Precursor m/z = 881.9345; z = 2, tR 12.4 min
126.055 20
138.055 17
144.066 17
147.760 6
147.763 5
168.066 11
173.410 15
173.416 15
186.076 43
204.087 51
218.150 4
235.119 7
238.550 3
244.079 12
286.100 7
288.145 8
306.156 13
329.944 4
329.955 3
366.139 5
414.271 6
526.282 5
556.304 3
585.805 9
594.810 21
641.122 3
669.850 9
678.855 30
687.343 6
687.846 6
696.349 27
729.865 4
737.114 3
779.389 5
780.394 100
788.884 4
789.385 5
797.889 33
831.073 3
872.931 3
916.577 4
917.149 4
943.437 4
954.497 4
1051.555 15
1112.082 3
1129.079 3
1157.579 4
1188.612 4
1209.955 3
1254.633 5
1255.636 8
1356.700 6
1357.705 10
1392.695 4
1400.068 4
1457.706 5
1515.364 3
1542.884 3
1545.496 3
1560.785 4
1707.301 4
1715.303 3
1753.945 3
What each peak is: none
Shortlist: unassigned

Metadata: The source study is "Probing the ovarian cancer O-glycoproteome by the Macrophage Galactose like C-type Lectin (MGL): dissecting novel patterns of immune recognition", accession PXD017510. Species: Homo sapiens. The sample was digested using trypsin. For these measurements the instrument was Orbitrap Fusion and fragmentation was done by HCD.